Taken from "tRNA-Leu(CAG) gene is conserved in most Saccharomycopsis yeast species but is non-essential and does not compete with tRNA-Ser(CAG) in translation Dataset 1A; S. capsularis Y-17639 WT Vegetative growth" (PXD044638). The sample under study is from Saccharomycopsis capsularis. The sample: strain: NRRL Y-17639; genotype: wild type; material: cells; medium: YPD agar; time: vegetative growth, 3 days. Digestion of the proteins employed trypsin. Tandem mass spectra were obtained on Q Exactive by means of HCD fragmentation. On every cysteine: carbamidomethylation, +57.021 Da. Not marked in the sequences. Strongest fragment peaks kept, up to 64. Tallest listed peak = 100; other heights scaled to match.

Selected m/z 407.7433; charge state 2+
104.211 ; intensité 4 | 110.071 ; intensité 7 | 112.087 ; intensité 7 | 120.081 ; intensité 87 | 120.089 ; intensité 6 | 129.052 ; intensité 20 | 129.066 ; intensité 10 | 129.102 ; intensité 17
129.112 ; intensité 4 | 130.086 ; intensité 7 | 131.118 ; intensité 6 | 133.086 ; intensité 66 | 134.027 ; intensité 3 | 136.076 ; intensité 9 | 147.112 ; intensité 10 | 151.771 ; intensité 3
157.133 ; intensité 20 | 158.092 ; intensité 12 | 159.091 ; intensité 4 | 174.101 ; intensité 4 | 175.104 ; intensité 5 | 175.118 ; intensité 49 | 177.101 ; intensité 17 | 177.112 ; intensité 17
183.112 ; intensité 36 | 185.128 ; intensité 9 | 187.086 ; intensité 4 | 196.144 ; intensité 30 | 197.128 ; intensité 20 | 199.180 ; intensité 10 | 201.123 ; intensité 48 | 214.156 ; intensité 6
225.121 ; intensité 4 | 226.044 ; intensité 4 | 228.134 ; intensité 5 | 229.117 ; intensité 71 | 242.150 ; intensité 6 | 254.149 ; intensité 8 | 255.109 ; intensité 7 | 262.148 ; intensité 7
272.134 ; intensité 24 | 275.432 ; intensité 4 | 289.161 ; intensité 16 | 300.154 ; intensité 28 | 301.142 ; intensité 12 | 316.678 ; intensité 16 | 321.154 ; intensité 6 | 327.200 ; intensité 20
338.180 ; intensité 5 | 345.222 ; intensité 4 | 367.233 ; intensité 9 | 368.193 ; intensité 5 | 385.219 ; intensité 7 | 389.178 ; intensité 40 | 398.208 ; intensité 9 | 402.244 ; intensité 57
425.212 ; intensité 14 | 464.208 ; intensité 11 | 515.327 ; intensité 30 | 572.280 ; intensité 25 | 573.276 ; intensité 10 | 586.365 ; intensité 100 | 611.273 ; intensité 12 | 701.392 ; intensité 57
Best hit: LDALINR
Reliability: 0.95
Mods: none
Formula: C35H63N11O11
Calculated monoisotopic mass: 813.4709 Da
Error: +1.5 ppm
Share of listed intensity explained: 46%
Precursor neutral mass: 813.472 Da
Residues the ladder does not order: none
Assigned peaks: 112.087 is R-NH3 immonium, 129.112 is R immonium, 157.133 is internal-AL-CO, 158.092 is y1-NH3, 175.118 is y1, 185.128 is internal-AL, 201.123 is a2, 228.134 is internal-IN, 229.117 is b2, 272.134 is y2-NH3, 289.161 is y2, 300.154 is b3, 385.219 is y3-NH3, 402.244 is y3, 515.327 is y4, 586.365 is y5, 701.392 is y6